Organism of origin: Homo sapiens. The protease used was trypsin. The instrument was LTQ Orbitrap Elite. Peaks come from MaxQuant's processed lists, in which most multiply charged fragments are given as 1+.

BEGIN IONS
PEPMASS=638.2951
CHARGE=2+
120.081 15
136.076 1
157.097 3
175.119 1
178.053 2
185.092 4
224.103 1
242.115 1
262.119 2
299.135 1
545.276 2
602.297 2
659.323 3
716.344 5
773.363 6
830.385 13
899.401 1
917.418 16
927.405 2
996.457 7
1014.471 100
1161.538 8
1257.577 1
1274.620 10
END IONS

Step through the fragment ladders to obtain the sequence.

Precursor: m/z 638.2951; charge: 2+; neutral mass: 1274.576 Da.

Start at 19.018 (water plus a proton) and follow the y series from the C-terminus:
y1 175.119: +156.101 = R
y ion 545.276: +370.157 = a gap of unknown composition
y ion 602.297: +57.021 = G
y ion 659.323: +57.026 = G
y ion 716.344: +57.021 = G
y ion 773.363: +57.019 = G
y ion 830.385: +57.022 = G
y ion 917.418: +87.033 = S
y ion 1014.471: +97.053 = P
y ion 1161.538: +147.067 = F
End of the y ladder to MH+: 114.04 = perhaps N, or G + G

These singly charged ions give only part of the sequence: [114.04 Da]FPSGGGGG[370.157 Da]R.

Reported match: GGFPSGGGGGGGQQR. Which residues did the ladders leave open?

114.04 = GG (calculated 114.043)
370.157 = GGQQ (calculated 370.160)
The peptide's calculated mass is 1274.575 Da.

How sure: secure
Marked peaks: 175.12 y1, 545.28 y5, 602.30 y6, 659.32 y7, 716.34 y8, 773.36 y9, 830.39 y10, 917.42 y11, 1014.47 y12, 1161.54 y13, 262.12 b3, 899.40 y11-H2O, 996.46 y12-H2O, 157.10 internal PS-CO, 185.09 internal PS, 224.10 internal PSG-H2O, 242.12 internal PSG, 299.14 internal PSGG, 120.08 immonium F